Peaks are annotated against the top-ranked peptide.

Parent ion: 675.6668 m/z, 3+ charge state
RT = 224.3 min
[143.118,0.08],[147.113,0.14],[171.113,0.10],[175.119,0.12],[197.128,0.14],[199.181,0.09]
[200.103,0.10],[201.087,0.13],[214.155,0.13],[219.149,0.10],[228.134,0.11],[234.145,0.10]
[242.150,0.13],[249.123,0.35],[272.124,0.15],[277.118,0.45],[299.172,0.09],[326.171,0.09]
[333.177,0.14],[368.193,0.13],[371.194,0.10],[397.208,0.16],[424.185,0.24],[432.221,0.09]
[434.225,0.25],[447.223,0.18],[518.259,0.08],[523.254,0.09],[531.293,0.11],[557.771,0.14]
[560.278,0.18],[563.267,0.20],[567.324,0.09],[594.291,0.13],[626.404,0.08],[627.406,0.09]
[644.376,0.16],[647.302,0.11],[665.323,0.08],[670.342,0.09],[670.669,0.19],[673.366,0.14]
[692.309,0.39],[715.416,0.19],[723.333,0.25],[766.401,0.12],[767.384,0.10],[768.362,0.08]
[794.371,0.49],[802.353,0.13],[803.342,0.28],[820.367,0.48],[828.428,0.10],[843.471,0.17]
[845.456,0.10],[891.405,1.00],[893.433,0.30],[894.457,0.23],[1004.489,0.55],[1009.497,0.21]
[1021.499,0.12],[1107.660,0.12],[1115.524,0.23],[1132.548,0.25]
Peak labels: 147.113 (y1), 333.177 (y3), 434.225 (y4), 563.267 (y5), 692.309 (y6), 820.367 (y7), 891.405 (y8), 1004.489 (y9), 1132.548 (y10), 277.118 (b2), 424.185 (b3), 523.254 (b4), 594.291 (b5), 723.333 (b6), 794.371 (b7), 893.433 (b8), 1021.499 (b9), 802.353 (y7-H2O), 803.342 (y7-NH3), 1115.524 (y10-NH3), 557.771 (y10-H2O++), 249.123 (a2), 143.118 (VA-CO internal), 171.113 (VA internal), 200.103 (AQ internal), 201.087 (AE internal), 214.155 (QL-CO internal), 228.134 (VQ internal), 242.150 (QL internal), 272.124 (AEA internal), 299.172 (AVQ internal), 371.194 (VAEA internal), 447.223 (EFVA internal)
Best candidate: FEFVAEAVQLAQEETGEK - 0.99
Modified residues: none
Formula: C90H137N21O32
Error: +2.3 ppm
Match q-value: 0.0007

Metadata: Recorded for this sample: organism: Synechococcus; treatment: cyanophage infection. Enzyme: trypsin. Measured on Q Exactive (HCD).